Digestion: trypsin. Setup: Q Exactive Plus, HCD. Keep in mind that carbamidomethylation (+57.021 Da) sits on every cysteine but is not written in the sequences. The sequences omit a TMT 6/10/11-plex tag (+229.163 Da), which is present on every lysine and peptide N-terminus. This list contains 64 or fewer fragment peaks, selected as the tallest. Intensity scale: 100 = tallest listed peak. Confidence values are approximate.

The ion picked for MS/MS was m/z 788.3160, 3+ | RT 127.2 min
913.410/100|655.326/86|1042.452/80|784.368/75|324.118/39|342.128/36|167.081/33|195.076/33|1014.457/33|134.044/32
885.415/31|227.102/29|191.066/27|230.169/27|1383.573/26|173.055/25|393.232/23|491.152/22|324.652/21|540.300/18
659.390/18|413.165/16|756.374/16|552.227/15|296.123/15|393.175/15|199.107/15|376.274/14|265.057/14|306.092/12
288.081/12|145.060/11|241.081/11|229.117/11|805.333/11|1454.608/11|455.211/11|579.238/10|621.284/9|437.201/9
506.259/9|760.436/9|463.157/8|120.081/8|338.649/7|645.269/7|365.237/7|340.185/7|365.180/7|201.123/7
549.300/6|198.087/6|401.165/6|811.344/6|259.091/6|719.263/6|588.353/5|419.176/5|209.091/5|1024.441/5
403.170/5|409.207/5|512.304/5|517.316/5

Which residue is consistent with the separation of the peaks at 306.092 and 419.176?
Delta = 113.084; match: leucine or isoleucine (L/I) (residue mass 113.084).

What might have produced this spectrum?
YFDEEEPEDAPS(+79.97)PELDGD
Match confidence: very high, 99%

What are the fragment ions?
- y1 +D, 134.044
- y2 +G, 191.066
- y3 +D, 306.092
- y4 +L, 419.176
- y6 +PE, 645.269
- b1 +Y, 393.232
- b2 +F, 540.300
- b3 +D, 655.326
- b4 +E, 784.368
- b5 +E, 913.410
- b6 +E, 1042.452
- b9 +PED, 1383.573
- b10 +A, 1454.608
- y2-H2O, 173.055
- y3-H2O, 288.081
- y4-H2O, 401.165
- y8-H3PO4, 811.344
- b6-H2O, 1024.441
- a1, 365.237
- a2, 512.304
- a4, 756.374
- a5, 885.415
- a6, 1014.457
- int. EP-CO, 199.107
- int. LD-CO, 201.123
- int. EP-H2O, 209.091
- int. EP, 227.102
- int. LD, 229.117
- int. EE-H2O, 241.081
- int. EE, 259.091
- int. PS(+79.97), 265.057
- int. PED-H2O, 324.118
- int. PEL, 340.185
- int. PED, 342.128
- int. PEDA, 413.165
- int. PELD, 455.211
- int. PS(+79.97)PE, 491.152
- int. PS(+79.97)PELD, 719.263
- imm. F, 120.081
- cleaved tag, 230.169

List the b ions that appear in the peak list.
b1, b2, b3, b4, b5, b6, b9 and b10.